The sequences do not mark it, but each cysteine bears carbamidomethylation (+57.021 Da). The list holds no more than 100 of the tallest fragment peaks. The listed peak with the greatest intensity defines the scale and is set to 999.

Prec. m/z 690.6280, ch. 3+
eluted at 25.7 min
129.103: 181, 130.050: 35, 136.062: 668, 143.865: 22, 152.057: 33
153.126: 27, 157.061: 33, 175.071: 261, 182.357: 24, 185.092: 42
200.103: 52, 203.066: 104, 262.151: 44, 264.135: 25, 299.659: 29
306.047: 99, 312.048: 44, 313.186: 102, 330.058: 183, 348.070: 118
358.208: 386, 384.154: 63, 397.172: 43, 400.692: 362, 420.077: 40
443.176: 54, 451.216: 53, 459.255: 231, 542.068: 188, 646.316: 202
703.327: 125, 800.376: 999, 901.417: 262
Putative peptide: DSPS[Phospho]KSSAEAQTPEDTPNK with an M+1 precursor
Match confidence: 90%
Modified residues: phosphorylation on S4
Theoretical neutral mass: 2067.8634 Da
Explained intensity: 61%
Cleavages seen: 6 of 18
Measured neutral mass: 2068.862 Da (M+1 peak)
Assigned peaks:
800.38	y7
358.21	y3
400.69	y7++
901.42	y8
175.07	a2
459.26	y4
129.10	y1-H2O
703.33	y6
203.07	b2
443.18	TPED internal
451.22	y8++
200.10	AQ internal
185.09	SP internal

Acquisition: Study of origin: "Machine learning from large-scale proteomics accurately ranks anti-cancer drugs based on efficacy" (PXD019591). Sampled organism(s): Homo sapiens. Proteolysis was carried out with trypsin. The mass spectrometer was Q Exactive Plus.